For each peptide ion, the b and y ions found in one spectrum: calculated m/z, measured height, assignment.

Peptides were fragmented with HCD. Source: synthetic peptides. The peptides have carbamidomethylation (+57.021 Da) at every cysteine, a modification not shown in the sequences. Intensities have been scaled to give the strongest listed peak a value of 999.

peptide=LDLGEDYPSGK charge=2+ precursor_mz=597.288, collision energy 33
mz[147.113] = 40 [y1]
mz[204.134] = 90 [y2]
mz[229.118] = 549 [b2]
mz[291.166] = 100 [y3]
mz[342.202] = 30 [b3]
mz[388.219] = 999 [y4]
mz[399.224] = 10 [b4]
mz[483.232] = 60 [y9²⁺]
mz[528.266] = 10 [b5]
mz[551.282] = 330 [y5]
mz[666.309] = 220 [y6]
mz[795.352] = 180 [y7]
mz[852.373] = 809 [y8]
mz[965.457] = 340 [y9]
mz[1080.484] = 220 [y10]

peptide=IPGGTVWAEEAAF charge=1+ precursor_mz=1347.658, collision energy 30
mz[211.144] = 164 [b2]
mz[237.123] = 101 [y2]
mz[426.235] = 392 [b5]
mz[525.303] = 986 [b6]
mz[711.382] = 746 [b7]
mz[782.420] = 999 [b8]
mz[823.362] = 126 [y7]
mz[911.462] = 784 [b9]
mz[1040.505] = 847 [b10]
mz[1111.542] = 594 [b11]
mz[1182.579] = 291 [b12]
mz[1234.574] = 417 [y12]

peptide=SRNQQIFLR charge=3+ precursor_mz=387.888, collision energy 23
mz[175.119] = 60 [y1]
mz[218.139] = 60 [y3²⁺]
mz[243.625] = 150 [b4²⁺]
mz[244.140] = 20 [b2]
mz[274.681] = 20 [y4²⁺]
mz[288.203] = 140 [y2]
mz[307.654] = 190 [b5²⁺]
mz[358.183] = 80 [b3]
mz[364.196] = 30 [b6²⁺]
mz[435.271] = 999 [y3]
mz[486.242] = 160 [b4]
mz[548.355] = 390 [y4]
mz[614.300] = 300 [b5]
mz[676.414] = 50 [y5]
mz[727.385] = 30 [b6]

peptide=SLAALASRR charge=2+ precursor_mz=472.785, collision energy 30
mz[175.119] = 759 [y1]
mz[201.123] = 999 [b2]
mz[272.160] = 809 [b3]
mz[301.690] = 80 [y5²⁺]
mz[331.220] = 30 [y2]
mz[337.209] = 220 [y6²⁺]
mz[343.198] = 410 [b4]
mz[372.727] = 719 [y7²⁺]
mz[418.252] = 140 [y3]
mz[429.269] = 260 [y8²⁺]
mz[456.282] = 100 [b5]
mz[489.289] = 390 [y4]
mz[527.319] = 20 [b6]
mz[602.373] = 320 [y5]
mz[673.410] = 310 [y6]
mz[744.448] = 430 [y7]
mz[770.452] = 310 [b8]

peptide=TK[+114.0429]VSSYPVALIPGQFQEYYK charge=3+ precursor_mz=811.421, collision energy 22
mz[310.176] = 10 [y2]
mz[439.224] = 30 [b7²⁺]
mz[443.261] = 10 [b3]
mz[488.759] = 60 [b8²⁺]
mz[524.277] = 420 [b9²⁺]
mz[580.275] = 460 [y9²⁺]
mz[580.819] = 480 [b10²⁺]
mz[602.282] = 10 [y4]
mz[636.817] = 50 [y10²⁺]
mz[637.361] = 150 [b11²⁺]
mz[780.389] = 50 [b6]
mz[877.409] = 20 [y6]
mz[976.510] = 30 [b8]
mz[1047.547] = 150 [b9]
mz[1062.489] = 30 [y8]
mz[1159.542] = 999 [y9]
mz[1272.626] = 30 [y10]
mz[1273.715] = 140 [b11]

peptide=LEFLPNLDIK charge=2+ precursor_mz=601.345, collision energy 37
mz[147.113] = 240 [y1]
mz[243.134] = 979 [b2]
mz[260.197] = 220 [y2]
mz[350.205] = 30 [y6²⁺]
mz[375.224] = 130 [y3]
mz[390.202] = 170 [b3]
mz[488.308] = 120 [y4]
mz[602.351] = 90 [y5]
mz[699.404] = 999 [y6]
mz[812.488] = 120 [y7]
mz[959.556] = 220 [y8]